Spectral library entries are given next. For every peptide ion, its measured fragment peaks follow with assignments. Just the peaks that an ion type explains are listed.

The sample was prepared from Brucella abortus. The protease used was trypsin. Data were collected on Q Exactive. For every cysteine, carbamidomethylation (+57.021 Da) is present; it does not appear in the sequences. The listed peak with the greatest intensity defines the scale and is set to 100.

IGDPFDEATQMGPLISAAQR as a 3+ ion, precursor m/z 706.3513
[120.081,12] "immonium F"
[155.083,11] "int. GP"
[175.120,14] "y1+"
[183.150,32] "int. PL-CO"
[211.145,26] "int. PL"
[217.134,12] "int. PF-CO"
[245.128,9] "int. PF"
[268.168,11] "int. GPL"
[286.142,13] "b3+"
[360.156,11] "int. DPF"
[374.217,15] "y3+"
[445.254,33] "y4+"
[532.285,100] "y5+"
[645.373,85] "y6+"
[758.449,14] "y7+"
[774.336,11] "b7+"
[845.370,13] "b8+"
[912.531,65] "y9+"
[1043.569,27] "y10+"
[1074.477,14] "b10+"
Estimated probability: 99%

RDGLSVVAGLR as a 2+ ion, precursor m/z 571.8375
[158.093,28] "y1-NH3+"
[175.120,63] "y1+"
[562.837,8] "precursor-H2O++"
[563.326,100] "precursor-NH3++"
[710.385,8] "b7-NH3+"
[727.413,9] "b7+"
[798.442,8] "b8+"
[855.469,9] "b9+"
[871.538,13] "y9+"
[940.560,15] "a10+"
[968.557,11] "b10+"
[986.560,12] "y10+"
Estimated probability: 99%